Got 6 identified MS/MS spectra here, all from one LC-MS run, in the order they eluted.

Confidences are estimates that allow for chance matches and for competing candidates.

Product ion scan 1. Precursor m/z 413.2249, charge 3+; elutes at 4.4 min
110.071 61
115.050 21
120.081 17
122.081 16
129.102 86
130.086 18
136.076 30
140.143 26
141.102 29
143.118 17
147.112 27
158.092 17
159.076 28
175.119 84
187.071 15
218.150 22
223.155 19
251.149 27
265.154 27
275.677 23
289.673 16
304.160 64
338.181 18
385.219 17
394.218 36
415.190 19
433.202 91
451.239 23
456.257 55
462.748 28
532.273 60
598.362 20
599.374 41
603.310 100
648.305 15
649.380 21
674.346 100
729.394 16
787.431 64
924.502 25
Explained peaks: H immonium 110.071, y1-NH3 158.092, y1 175.119, internal-HL-CO 223.155, internal-HL 251.149, y2 304.160, y7^2+ 394.218, y3-H2O 415.190, y3 433.202, b3 451.239, y8^2+ 462.748, y4 532.273, y5 603.310, y6 674.346, y7 787.431
Candidate: AK[GG]HLAAVEER
Estimated confidence: 99%
Other contenders: nothing close
PTMs: a diglycine remnant of ubiquitin on K2
Molecular formula: C52H88N18O17
Intensity explained: 55%
Bonds covered: 8 of 9
Observed mass: 1236.653 Da

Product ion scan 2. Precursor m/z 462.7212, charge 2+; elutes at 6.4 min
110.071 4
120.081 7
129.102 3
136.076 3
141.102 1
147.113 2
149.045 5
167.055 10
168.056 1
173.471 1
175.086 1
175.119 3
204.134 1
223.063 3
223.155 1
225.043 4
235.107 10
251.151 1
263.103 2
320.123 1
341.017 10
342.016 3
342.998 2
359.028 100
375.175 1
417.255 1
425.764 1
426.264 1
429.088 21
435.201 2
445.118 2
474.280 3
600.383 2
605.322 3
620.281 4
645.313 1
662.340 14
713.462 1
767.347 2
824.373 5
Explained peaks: F immonium 120.081, y1 175.119, a2 235.107, b2 263.103, b3 320.123, y2 417.255, y3 474.280, y4 605.322, y5-NH3 645.313, y5 662.340
Candidate: DFGMGK[GG]R
Estimated confidence: 99%
Other contenders: nothing close
PTMs: a diglycine remnant of ubiquitin on K6
Molecular formula: C38H61N13O12S
Intensity explained: 19%
Bonds covered: 5 of 6
Observed mass: 923.428 Da
Looks chimeric with: VGFGQC[Carbamidomethyl]AGK [z=2] - y1 147.113, y2 204.134, y4 435.201, y6 620.281, y7 767.347, y8 824.373

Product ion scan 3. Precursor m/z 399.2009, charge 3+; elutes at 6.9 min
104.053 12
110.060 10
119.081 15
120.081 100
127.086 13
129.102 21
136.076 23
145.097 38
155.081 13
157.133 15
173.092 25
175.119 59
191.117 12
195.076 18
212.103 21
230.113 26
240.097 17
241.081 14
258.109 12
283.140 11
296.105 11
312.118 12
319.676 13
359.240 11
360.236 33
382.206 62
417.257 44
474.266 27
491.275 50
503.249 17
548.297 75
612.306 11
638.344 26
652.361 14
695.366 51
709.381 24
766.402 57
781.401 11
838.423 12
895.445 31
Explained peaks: M immonium 104.053, F immonium 120.081, a2 145.097, b2-H2O 155.081, b2 173.092, y1 175.119, internal-TQ-H2O 212.103, internal-TQ 230.113, internal-QE-H2O 240.097, internal-QE 258.109, b3-H2O 283.140, y2 417.257, y7-H2O^2+ 503.249, y3 548.297, y4 695.366, y5 766.402, y6 895.445
Candidate: ATQEAFMK[GG]R
Estimated confidence: 99%
Other contenders: nothing close
PTMs: a diglycine remnant of ubiquitin on K8
Molecular formula: C50H82N16O16S
Intensity explained: 57%
Bonds covered: 7 of 8
Protein's organism: Mus musculus
Observed mass: 1194.581 Da

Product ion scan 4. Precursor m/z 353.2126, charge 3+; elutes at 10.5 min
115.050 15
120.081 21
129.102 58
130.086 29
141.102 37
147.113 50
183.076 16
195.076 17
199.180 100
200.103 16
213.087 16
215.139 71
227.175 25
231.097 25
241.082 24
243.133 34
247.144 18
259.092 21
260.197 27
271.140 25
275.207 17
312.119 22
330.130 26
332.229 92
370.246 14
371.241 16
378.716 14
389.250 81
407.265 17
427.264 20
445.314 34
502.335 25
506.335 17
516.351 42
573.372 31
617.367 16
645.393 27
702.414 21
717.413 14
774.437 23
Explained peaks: y1-H2O 129.102, y1-NH3 130.086, y1 147.113, a2 199.180, b2 227.175, internal-EEA-H2O 312.119, internal-EEA 330.130, y2-H2O 371.241, y2 389.250, internal-ALK[GG] 427.264, y3 502.335, y4 573.372, y5 702.414
Candidate: LLEEALK[GG]K
Estimated confidence: 99%
Other contenders: nothing close
PTMs: a diglycine remnant of ubiquitin on K7
Molecular formula: C47H84N12O15
Intensity explained: 41%
Bonds covered: 6 of 7
Protein's organism: Mus musculus
Observed mass: 1056.616 Da

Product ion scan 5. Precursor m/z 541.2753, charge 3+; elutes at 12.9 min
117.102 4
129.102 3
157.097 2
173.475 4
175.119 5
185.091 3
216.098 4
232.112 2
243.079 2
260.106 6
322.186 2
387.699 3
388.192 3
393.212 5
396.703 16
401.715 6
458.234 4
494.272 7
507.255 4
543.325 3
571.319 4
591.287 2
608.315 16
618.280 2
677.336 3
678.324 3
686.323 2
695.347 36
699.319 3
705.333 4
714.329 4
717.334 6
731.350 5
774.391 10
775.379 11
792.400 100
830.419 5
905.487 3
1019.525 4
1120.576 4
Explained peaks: internal-PS-CO 157.097, y1 175.119, internal-PS 185.091, internal-TN 216.098, a2 232.112, b2 260.106, y2 322.186, y7-H2O^2+ 387.699, y7-NH3^2+ 388.192, y7^2+ 396.703, internal-K[GG]TN 458.234, y4 494.272, internal-K[GG]TNL 571.319, y5-NH3 591.287, y5 608.315, y6-H2O 677.336, y6-NH3 678.324, y6 695.347, b5-H2O 699.319, b5 717.334, y7-H2O 774.391, y7-NH3 775.379, y7 792.400, b6 830.419, y8 905.487, y9 1019.525, y10 1120.576
Candidate: VC[Carbamidomethyl]K[GG]TNLPSNTAFR
Estimated confidence: 99%
Other contenders: nothing close
PTMs: carbamidomethylation on C2 and a diglycine remnant of ubiquitin on K3
Molecular formula: C68H112N22O22S
Intensity explained: 85%
Bonds covered: 10 of 12
Protein's organism: Mus musculus
Observed mass: 1620.804 Da

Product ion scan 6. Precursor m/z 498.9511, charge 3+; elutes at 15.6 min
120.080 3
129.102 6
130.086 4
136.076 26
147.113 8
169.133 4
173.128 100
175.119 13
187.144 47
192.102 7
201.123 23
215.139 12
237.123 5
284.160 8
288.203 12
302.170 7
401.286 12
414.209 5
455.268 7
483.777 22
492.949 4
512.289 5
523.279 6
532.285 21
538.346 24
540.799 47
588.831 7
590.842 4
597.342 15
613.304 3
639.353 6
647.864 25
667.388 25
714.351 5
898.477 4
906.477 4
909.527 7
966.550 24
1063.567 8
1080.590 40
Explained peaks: a2 173.128, y1 175.119, internal-LT-CO 187.144, b2 201.123, internal-LT 215.139, b3-H2O 284.160, y2 288.203, b3 302.170, y3 401.286, internal-NGK[GG] 414.209, y6^2+ 455.268, y7^2+ 483.777, precursor-H2O^3+ 492.949, y8-NH3^2+ 532.285, y4 538.346, y8^2+ 540.799, y9-NH3^2+ 588.831, y9^2+ 597.342, y10-NH3^2+ 639.353, y10^2+ 647.864, y5 667.388, y6 909.527, y7 966.550, y8-NH3 1063.567, y8 1080.590
Candidate: SLTINGK[GG]EHLLR
Estimated confidence: 99%
Other contenders: nothing close
PTMs: a diglycine remnant of ubiquitin on K7
Molecular formula: C64H111N21O20
Intensity explained: 85%
Bonds covered: 10 of 11
Protein's organism: Mus musculus
Observed mass: 1493.831 Da

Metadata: Taxon: Mus musculus. The sample: material: liver tissue; health: tumour-adjacent tissue. Proteins were subjected to digestion with trypsin. Instrument: Orbitrap Fusion (fragmentation by HCD).